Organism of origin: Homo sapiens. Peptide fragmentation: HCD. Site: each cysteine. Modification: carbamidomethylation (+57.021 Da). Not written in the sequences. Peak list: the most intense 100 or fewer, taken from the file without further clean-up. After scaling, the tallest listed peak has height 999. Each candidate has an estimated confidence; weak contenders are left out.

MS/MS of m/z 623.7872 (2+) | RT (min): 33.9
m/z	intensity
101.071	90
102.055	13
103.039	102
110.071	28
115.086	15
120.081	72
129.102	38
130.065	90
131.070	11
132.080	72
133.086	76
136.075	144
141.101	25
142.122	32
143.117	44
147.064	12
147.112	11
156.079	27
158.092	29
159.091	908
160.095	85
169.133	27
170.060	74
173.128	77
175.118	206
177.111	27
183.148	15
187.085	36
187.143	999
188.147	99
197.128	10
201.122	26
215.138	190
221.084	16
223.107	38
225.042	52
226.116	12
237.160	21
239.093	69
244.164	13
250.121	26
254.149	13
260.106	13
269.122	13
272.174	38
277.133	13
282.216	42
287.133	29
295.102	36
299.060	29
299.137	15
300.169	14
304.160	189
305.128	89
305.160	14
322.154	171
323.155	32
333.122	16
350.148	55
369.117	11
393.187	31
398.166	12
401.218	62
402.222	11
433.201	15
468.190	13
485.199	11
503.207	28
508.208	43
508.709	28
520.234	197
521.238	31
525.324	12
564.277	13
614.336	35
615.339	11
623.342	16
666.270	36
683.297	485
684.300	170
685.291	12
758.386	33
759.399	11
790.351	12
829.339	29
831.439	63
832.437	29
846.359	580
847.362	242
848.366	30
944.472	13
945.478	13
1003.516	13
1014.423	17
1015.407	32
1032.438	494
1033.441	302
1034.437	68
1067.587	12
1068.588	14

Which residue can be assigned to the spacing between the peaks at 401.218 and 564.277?
Between the peaks lies a gap of 163.059, matching tyrosine (Y), for which the residue mass is 163.063.

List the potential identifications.
* TLWYYSEER - very strong, 99%

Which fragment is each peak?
{"102.055": "imm(E)", "136.075": "imm(Y)", "158.092": "y1-NH3", "159.091": "imm(W)", "160.095": "imm(W)+i", "175.118": "y1", "187.143": "a2", "188.147": "a2+i", "197.128": "b2-H2O", "215.138": "b2", "272.174": "int. LW-CO", "287.133": "y2-NH3", "300.169": "int. LW", "304.160": "y2", "305.160": "y2+i", "322.154": "int. WY-CO", "323.155": "int. WY-CO+i", "350.148": "int. WY", "401.218": "b3", "402.222": "b3+i", "433.201": "y3", "503.207": "y4-NH3", "508.208": "y7-NH3^2", "508.709": "y7-NH3^2+i", "520.234": "y4", "521.238": "y4+i", "564.277": "b4", "666.270": "y5-NH3", "683.297": "y5", "684.300": "y5+i", "829.339": "y6-NH3", "846.359": "y6", "847.362": "y6+i", "848.366": "y6+2i", "1014.423": "y7-H2O", "1015.407": "y7-NH3", "1032.438": "y7", "1033.441": "y7+i", "1034.437": "y7+2i"}

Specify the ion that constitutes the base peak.
The peak at m/z 187.143 is a2: the first 2 residues (TL), charge 1+, minus CO.